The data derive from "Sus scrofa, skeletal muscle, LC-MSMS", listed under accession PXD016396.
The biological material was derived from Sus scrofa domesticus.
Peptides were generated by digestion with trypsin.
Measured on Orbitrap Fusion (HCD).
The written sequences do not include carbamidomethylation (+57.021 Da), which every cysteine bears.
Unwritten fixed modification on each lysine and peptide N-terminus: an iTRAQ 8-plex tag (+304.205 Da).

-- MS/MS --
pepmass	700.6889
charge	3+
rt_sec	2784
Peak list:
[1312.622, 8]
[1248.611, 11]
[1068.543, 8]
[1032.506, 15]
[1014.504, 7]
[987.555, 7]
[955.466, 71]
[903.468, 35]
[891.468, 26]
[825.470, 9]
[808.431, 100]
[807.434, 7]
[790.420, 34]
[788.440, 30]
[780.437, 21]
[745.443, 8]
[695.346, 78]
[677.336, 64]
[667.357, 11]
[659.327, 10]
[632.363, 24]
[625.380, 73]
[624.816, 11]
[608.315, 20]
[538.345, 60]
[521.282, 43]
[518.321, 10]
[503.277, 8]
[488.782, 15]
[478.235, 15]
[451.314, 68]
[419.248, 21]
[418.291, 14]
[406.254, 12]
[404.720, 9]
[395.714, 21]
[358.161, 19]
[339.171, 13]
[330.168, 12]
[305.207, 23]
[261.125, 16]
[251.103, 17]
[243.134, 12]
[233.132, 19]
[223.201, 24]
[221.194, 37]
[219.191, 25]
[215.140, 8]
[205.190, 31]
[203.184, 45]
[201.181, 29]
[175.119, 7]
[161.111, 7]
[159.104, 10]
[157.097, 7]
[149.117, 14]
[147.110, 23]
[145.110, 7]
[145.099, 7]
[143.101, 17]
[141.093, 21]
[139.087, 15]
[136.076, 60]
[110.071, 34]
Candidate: TDSSLM[Oxidation]LEDYSSK
Confidence in the match: 99%
Mods: oxidation on M6
Theoretical neutral mass: 2099.0554 Da
Precursor mass error: -5.0 ppm
Share of listed intensity explained: 59%
Bond coverage: 12 of 12
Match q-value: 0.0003
Neutral mass: 2099.045 Da
Assigned peaks: 136.08 [immonium Y], 233.13 [int(LM[Oxidation]-CO)], 243.13 [int(LE)], 251.10 [int(YS)], 261.13 [int(LM[Oxidation])], 406.25 [b1], 451.31 [y1], 503.28 [b2-H2O], 521.28 [b2], 538.35 [y2], 608.32 [b3], 625.38 [y3], 677.34 [b4-H2O], 695.35 [b4], 780.44 [a5], 788.44 [y4], 790.42 [b5-H2O], 808.43 [b5], 891.47 [b6-CH4SO], 903.47 [y5], 955.47 [b6], 1014.50 [y6-H2O], 1032.51 [y6], 1068.54 [b7], 1248.61 [b9-CH4SO], 1312.62 [b9]